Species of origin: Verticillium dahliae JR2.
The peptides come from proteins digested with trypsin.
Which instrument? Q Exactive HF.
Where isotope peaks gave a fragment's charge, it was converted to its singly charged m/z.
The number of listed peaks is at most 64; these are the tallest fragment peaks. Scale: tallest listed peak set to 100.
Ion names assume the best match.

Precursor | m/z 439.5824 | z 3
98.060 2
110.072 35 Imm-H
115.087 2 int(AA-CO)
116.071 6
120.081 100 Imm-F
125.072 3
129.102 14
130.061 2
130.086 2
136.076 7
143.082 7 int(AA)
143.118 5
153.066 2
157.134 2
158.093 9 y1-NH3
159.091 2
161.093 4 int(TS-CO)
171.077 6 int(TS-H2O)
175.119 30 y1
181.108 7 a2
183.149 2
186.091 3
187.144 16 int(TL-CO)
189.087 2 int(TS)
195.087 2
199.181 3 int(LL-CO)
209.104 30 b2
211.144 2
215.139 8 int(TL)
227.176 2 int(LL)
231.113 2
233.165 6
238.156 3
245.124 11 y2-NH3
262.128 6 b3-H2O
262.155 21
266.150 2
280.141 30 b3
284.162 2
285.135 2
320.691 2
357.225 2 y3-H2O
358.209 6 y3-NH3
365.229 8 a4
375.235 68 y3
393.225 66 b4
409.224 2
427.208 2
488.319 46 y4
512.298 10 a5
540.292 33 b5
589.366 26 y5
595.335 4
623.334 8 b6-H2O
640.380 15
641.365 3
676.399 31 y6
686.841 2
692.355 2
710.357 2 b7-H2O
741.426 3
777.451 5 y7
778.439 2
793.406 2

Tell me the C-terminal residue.
Residue: arginine (R).

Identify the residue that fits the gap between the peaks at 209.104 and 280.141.
The gap is 71.037, which matches alanine (A), residue mass 71.037.

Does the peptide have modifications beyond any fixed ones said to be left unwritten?
No modification to report.

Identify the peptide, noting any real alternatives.
HAALFTSTLLSR (near certain, 99%)

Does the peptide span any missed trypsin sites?
None were missed.

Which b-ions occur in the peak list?
b2, b3, b4 and b5.

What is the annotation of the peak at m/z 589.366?
At m/z 589.366 the ion is y5, which denotes the last 5 residues (TLLSR), charge 1+.